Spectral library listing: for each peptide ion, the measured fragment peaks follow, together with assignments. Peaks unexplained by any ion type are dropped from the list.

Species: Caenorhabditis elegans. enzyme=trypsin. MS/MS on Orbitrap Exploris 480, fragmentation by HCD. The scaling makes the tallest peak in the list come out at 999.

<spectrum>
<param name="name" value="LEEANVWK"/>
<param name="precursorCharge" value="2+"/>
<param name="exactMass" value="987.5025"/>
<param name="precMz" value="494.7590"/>
<m_z>129.102 130.086 147.112 159.092 215.138 243.134 297.118 315.129 316.165 333.190 414.198 432.256 444.167 546.299 617.340 728.371 746.380 825.357 857.419 858.408 875.419</m_z>
<i>226 147 220 85 999 447 94 163 61 528 105 80 65 81 298 86 770 161 99 84 445</i>
<annotation>"y1-H2O" "y1-NH3" "y1" "immonium W" "a2" "b2" "int. EAN-H2O" "int. EAN" "y2-NH3" "y2" "int. EANV" "y3" "int. EEAN" "y4" "y5" "y6-H2O" "y6" "b7-NH3" "y7-H2O" "y7-NH3" "y7"</annotation>
</spectrum>
Est. probability: 99%

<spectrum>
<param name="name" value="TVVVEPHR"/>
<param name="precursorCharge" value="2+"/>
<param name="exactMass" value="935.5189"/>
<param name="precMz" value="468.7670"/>
<m_z>171.149 173.128 175.118 199.143 201.122 229.117 260.635 295.148 300.191 319.173 368.710 392.204 409.229 520.260 538.270 637.338 719.384 736.407</m_z>
<i>164 999 125 113 513 21 39 11 114 25 59 46 350 34 237 449 16 839</i>
<annotation>"int. VV-CO" "a2" "y1" "int. VV" "b2" "int. VE" "y4-H2O²⁺" "y2-NH3" "b3" "y5²⁺" "y6²⁺" "y3-NH3" "y3" "y4-H2O" "y4" "y5" "y6-NH3" "y6"</annotation>
</spectrum>
Est. probability: 99%

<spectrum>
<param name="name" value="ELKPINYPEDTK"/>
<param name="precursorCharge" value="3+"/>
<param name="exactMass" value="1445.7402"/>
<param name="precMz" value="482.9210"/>
<m_z>129.102 130.085 136.075 147.112 215.138 230.149 243.133 248.160 250.118 278.114 295.143 325.187 342.127 363.186 391.195 450.267 474.214 492.229 563.350 571.273 589.280 677.395 695.400 752.345</m_z>
<i>212 81 999 165 212 39 55 141 30 52 65 60 92 41 41 41 41 74 123 37 385 93 51 43</i>
<annotation>"y1-H2O" "y1-NH3" "immonium Y" "y1" "a2" "y2-H2O" "b2" "y2" "int. NY-CO" "int. NY" "y5²⁺" "int. PIN" "int. PED" "y3" "int. INY" "b4-H2O" "y4-H2O" "y4" "b5-H2O" "y5-H2O" "y5" "b6-H2O" "b6" "y6"</annotation>
</spectrum>
Est. probability: 99%

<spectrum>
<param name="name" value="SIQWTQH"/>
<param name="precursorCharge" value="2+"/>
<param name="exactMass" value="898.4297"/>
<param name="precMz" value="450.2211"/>
<m_z>156.076 173.127 201.122 266.124 267.106 284.135 341.156 385.176 571.258 681.306 682.290 699.316</m_z>
<i>284 999 142 36 88 54 113 146 122 97 156 63</i>
<annotation>"y1" "a2" "b2" "y2-H2O" "y2-NH3" "y2" "y5-H2O²⁺" "y3" "y4" "y5-H2O" "y5-NH3" "y5"</annotation>
</spectrum>
Est. probability: 99%

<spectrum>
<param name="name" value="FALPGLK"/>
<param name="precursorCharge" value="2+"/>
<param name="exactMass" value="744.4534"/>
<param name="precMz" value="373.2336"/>
<m_z>120.080 191.117 219.112 414.270 527.350 598.386</m_z>
<i>999 278 270 588 321 284</i>
<annotation>"immonium F" "a2" "b2" "y4" "y5" "y6"</annotation>
</spectrum>
Est. probability: 98%